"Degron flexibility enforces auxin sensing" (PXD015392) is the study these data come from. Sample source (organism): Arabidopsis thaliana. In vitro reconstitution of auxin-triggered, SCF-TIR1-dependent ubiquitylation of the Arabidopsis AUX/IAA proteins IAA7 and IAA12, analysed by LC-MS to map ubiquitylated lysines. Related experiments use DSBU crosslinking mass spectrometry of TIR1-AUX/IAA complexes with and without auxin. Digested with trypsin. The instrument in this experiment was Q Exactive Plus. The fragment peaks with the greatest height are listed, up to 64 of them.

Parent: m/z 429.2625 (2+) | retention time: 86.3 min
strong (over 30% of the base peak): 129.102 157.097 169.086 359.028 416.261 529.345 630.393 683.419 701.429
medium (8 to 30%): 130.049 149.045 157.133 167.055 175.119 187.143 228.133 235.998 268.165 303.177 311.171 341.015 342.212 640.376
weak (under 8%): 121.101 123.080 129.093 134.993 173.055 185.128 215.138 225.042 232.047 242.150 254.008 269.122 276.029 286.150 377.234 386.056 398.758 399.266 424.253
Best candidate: [Carbamyl]-LATLLQR, fairly high
Molecular formula: C37H68N12O11; Monoisotopic mass: 856.5131 Da; Explained intensity: 64%; Backbone bonds with an ion: 6 of 6; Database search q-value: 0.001; Neutral mass: 856.510 Da
Labelled peaks:
a(1): 129.102
b(1): 157.097
y(1): 175.119
TL-CO internal: 187.143
TL internal: 215.138
b(2): 228.133
LQ internal: 242.150
y(2)-NH3: 286.150
y(2): 303.177
b(3)-H2O: 311.171
y(6)-H2O(2+): 342.212
y(3): 416.261
b(4)-H2O: 424.253
y(4): 529.345
y(5): 630.393
y(6): 701.429